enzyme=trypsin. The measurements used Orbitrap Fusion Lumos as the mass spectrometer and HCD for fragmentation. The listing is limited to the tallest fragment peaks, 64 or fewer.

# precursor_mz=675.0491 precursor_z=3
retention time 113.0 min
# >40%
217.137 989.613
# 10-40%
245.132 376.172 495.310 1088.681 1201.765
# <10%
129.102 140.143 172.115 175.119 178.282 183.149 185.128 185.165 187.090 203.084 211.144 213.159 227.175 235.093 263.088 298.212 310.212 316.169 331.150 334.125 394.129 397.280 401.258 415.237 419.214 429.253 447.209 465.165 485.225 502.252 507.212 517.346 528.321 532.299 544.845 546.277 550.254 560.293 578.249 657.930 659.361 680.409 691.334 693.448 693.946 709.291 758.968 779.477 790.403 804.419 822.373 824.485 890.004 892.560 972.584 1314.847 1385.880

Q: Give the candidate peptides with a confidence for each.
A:
#1 MLMMMALLVPLVYTIKR - 99%

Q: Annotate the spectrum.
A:
- y1, 175.12
- internal PL-CO, 183.15
- internal AL, 185.13
- internal LV-CO, 185.17
- internal MA, 203.08
- internal PL, 211.14
- internal LV, 213.16
- a2, 217.14
- internal LL, 227.18
- internal MM-CO, 235.09
- b2, 245.13
- internal MM, 263.09
- internal ALL, 298.21
- internal LVP, 310.21
- internal MAL, 316.17
- internal MMA, 334.13
- b3, 376.17
- internal MMM, 394.13
- internal ALLV, 397.28
- internal MALL, 429.25
- internal MMAL, 447.21
- internal MMMA, 465.17
- y8^2+, 495.31
- b4, 507.21
- y4, 517.35
- y9^2+, 544.85
- y11^2+, 657.93
- y5, 680.41
- y12^2+, 693.45
- b6, 709.29
- y13^2+, 758.97
- y6, 779.48
- b7, 822.37
- y14^2+, 824.49
- y15^2+, 890.00
- y7, 892.56
- y8-NH3, 972.58
- y8, 989.61
- y9, 1088.68
- y10, 1201.77
- y11, 1314.85
- y12, 1385.88